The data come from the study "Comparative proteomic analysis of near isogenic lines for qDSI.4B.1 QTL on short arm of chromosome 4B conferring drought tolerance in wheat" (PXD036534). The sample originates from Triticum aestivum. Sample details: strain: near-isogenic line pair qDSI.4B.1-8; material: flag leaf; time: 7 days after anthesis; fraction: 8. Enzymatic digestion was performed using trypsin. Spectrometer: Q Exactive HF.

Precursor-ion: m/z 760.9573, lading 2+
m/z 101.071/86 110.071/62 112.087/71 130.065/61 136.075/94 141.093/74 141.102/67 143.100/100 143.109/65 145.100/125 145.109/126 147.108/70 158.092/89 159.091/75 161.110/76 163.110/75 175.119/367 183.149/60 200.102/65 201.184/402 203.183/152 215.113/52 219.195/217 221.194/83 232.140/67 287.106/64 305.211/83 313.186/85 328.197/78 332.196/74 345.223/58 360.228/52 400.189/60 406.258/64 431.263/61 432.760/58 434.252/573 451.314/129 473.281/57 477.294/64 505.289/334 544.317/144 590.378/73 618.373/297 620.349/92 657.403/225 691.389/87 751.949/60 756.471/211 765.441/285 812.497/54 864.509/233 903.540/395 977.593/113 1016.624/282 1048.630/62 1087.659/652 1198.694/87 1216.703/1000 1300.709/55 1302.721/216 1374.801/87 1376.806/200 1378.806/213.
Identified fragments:
y1 175.119
y2 232.140
y3 345.223
y4 473.281
y5 544.317
y6 657.403
y7 756.471
y8 903.540
y9 1016.624
y10 1087.659
b1 434.252
b2 505.289
b3 618.373
b4 765.441
b5 864.509
b6 977.593
b7 1048.630
y1-NH3 158.092
y2-NH3 215.113
y3-NH3 328.197
a1 406.258
a2 477.294
a3 590.378
precursor-H2O^2 751.949
internal AQ 200.102
internal LAQ 313.186
internal ALF 332.196
internal LFV 360.228
internal ALFV 431.263
imm. Q 101.071
imm. R-NH3 112.087
cleaved tag 305.211
Sequence: (+304.21)-EALFVLAQLGR
Reliability: near certain, 99%
Monoisotopic mass: 1519.9029 Da; Mass error: -1.9 ppm; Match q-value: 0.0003; Residues the ladder does not order: none